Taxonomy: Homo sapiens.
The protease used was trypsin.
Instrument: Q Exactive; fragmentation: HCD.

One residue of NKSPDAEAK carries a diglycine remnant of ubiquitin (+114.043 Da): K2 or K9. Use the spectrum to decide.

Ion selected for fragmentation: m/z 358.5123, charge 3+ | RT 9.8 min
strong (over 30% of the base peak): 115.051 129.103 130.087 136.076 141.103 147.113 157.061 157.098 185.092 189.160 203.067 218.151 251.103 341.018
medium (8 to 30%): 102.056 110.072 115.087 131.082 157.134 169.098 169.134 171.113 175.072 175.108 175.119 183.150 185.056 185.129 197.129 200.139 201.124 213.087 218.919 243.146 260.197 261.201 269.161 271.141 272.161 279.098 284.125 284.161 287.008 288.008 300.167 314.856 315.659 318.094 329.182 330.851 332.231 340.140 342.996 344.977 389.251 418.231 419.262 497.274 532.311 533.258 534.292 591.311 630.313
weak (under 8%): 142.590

The modification lies on K2, hence NK(gg)SPDAEAK. ion(s): y1 at 147.113, y2 at 218.151 and y6 at 630.313 | fits: K2 | does not fit: K9.

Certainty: 99%
Ion assignments: 147.113 y1; 218.151 y2; 418.231 y4; 533.258 y5; 630.313 y6; 315.659 y6²⁺; 271.141 b4²⁺; 129.103 y1-H2O; 130.087 y1-NH3; 200.139 y2-H2O; 201.124 y2-NH3; 329.182 y3-H2O; 102.056 immonium E